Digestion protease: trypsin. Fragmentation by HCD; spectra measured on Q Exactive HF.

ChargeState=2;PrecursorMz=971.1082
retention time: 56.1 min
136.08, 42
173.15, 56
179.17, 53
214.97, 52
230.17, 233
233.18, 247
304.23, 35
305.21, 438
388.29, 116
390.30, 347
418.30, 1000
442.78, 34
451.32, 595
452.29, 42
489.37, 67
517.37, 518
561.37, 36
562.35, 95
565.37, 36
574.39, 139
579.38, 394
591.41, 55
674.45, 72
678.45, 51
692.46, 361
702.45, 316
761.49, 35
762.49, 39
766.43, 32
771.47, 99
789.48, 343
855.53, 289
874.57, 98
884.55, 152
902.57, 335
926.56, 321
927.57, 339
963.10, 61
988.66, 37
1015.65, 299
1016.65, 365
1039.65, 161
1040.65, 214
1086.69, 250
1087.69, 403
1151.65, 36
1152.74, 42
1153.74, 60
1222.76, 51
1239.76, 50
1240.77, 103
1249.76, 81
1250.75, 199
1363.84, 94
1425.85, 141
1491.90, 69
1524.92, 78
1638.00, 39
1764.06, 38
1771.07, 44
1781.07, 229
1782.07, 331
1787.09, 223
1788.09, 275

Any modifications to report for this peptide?
Yes, report a TMTpro tag on the N-terminus and a TMTpro tag on K12.

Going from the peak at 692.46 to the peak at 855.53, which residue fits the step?
The distance between the peaks is 163.07, which fits the residue mass of tyrosine (Y), 163.06.

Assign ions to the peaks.
451.32 y1+
579.38 y2+
692.46 y3+
855.53 y4+
926.56 y5+
1039.65 y6+
1152.74 y7+
1239.76 y8+
418.30 b1+
517.37 b2+
574.39 b3+
702.45 b4+
789.48 b5+
902.57 b6+
1015.65 b7+
1086.69 b8+
1249.76 b9+
561.37 y2-H2O+
562.35 y2-NH3+
674.45 y3-H2O+
771.47 b5-H2O+
884.55 b6-H2O+
390.30 a1+
489.37 a2+
761.49 a5+
874.57 a6+
136.08 imm. Y
305.21 cleaved tag
927.57 y5+ isotope
1016.65 b7+ isotope
1153.74 y7+ isotope

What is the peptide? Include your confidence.
[TMTpro]-LVGQSIIAYLQK[TMTpro] (99%)

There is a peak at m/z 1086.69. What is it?
You are looking at b8+ at m/z 1086.69, which corresponds to the first 8 residues (LVGQSIIA), charge 1+.

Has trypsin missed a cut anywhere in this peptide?
Missed sites: 0.

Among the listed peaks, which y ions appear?
y1, y2, y3, y4, y5, y6, y7 and y8.